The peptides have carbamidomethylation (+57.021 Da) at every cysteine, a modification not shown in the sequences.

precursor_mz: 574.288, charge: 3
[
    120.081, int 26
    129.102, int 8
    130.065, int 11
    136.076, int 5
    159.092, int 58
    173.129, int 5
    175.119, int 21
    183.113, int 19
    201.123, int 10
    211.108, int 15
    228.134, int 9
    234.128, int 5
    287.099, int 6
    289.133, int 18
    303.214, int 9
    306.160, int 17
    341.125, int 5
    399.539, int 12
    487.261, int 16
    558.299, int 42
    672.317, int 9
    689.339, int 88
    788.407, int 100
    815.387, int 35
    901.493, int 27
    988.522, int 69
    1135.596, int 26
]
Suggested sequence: LNGDWFSIVMASD(-h2o)KR
Confidence in the match: toss-up
Runners-up: LNGDWFSIVMAS(-h2o)DKR (toss-up)
The doubt is over which residue is modified.
Precursor neutral mass: 1719.842 Da
Matched peaks (first sequence):
120.081 → F immonium
159.092 → W immonium
173.129 → int SI-28
175.119 → y1
183.113 → int SI-18
201.123 → int SI
211.108 → b2-17
228.134 → b2
287.099 → int NGD
303.214 → y2
487.261 → y4
558.299 → y5
672.317 → y6-17
689.339 → y6
788.407 → y7
901.493 → y8
988.522 → y9
1135.596 → y10

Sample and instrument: Sample organism: Rattus norvegicus. The sample: method: nanoLC-MS/MS, data-dependent acquisition, label-free. For digestion, trypsin was used.